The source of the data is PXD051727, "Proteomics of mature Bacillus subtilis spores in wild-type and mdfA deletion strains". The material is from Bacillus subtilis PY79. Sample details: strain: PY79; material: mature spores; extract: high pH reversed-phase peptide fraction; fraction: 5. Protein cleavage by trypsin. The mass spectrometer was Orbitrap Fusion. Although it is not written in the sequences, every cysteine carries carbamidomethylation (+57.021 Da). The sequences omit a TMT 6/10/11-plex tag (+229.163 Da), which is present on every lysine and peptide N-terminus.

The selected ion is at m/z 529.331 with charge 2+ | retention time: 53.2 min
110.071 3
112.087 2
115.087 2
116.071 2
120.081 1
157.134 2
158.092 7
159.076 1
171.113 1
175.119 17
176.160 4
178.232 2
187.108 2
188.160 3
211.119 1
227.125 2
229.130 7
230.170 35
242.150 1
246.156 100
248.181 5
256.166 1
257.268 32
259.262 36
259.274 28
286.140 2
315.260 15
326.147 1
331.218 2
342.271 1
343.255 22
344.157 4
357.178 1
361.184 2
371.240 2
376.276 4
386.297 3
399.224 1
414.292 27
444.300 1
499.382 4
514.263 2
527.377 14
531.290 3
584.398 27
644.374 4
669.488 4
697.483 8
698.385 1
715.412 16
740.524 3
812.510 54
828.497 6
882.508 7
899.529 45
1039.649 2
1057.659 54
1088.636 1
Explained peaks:
- 175.119: y1 +R
- 246.156: y2 +A
- 361.184: y3 +D
- 531.290: y5 +GL
- 644.374: y6 +I
- 715.412: y7 +A
- 343.255: b1 +I
- 414.292: b2 +A
- 527.377: b3 +I
- 584.398: b4 +G
- 697.483: b5 +L
- 812.510: b6 +D
- 158.092: y1-NH3
- 229.130: y2-NH3
- 344.157: y3-NH3
- 514.263: y5-NH3
- 698.385: y7-NH3
- 315.260: a1
- 386.297: a2
- 499.382: a3
- 669.488: a5
- 1057.659: prec
- 171.113: int IG
- 242.150: int AIG
- 286.140: int GLD
- 357.178: int GLDA
- 399.224: int IGLD
- 112.087: immonium R-NH3
- 230.170: whole tag
Peptide candidates:
1. IAIGLDAR: very strong
Mods: only the fixed ones
Elemental formula: C44[13C]4H85N12[15N]O13
Calculated monoisotopic mass: 1056.6494 Da
Protein match: 1-(5-phosphoribosyl)-5-[(5-phosphoribosylamino)methylideneamino] imidazole-4-carboxamide isomerase (hisA, O35006)
Residues: 127-134
Measured neutral mass: 1056.647 Da